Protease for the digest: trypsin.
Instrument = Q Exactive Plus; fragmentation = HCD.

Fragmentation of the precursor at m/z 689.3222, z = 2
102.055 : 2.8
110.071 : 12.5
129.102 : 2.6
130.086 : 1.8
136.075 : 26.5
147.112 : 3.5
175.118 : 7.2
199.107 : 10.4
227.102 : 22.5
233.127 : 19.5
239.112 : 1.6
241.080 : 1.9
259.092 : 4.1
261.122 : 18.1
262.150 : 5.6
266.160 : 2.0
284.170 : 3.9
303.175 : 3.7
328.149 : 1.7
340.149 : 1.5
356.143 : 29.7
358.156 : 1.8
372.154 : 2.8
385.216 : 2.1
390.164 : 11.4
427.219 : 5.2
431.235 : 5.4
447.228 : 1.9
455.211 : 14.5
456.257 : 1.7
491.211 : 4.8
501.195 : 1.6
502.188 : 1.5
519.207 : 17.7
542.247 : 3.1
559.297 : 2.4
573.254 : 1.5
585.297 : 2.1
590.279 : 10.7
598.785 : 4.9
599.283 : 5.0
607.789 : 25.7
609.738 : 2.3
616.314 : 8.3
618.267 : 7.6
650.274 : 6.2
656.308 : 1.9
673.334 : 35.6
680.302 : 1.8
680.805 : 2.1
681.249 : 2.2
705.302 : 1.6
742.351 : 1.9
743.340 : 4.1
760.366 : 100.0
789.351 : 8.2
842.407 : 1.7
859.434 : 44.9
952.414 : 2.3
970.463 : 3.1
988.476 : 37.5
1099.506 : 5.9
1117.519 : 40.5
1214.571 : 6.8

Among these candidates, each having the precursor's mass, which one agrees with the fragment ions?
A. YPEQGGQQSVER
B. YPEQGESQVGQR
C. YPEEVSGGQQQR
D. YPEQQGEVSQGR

The answer is YPEEVSGGQQQR, option C. Count the b and y ions that match: 7 for A, 8 for B, 16 for C and 8 for D.

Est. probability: 99%
Fragment ions: 760.366 (y7), 859.434 (y8), 1117.519 (y10), 988.476 (y9), 673.334 (y6), 356.143 (internal-PEE), 136.075 (Y immonium), 607.789 (y11++), 227.102 (internal-PE), 233.127 (a2), 261.122 (b2), 519.207 (b4), 455.211 (internal-PEEV), 390.164 (b3), 199.107 (internal-PE-CO), 616.314 (y5), 175.118 (y1), 1214.571 (y11), 1099.506 (y10-H2O), 431.235 (y3), 599.283 (y5-NH3), 598.785 (y11-H2O++), 491.211 (a4), 259.092 (internal-EE), 743.340 (y7-NH3), 303.175 (y2), 970.463 (y9-H2O), 542.247 (internal-PEEVS), 102.055 (E immonium), 372.154 (b3-H2O), 559.297 (y4), 680.805 (precursor-NH3++), 241.080 (internal-EE-H2O), 656.308 (y6-NH3), 742.351 (y7-H2O), 842.407 (y8-NH3), 705.302 (b6), 501.195 (b4-H2O)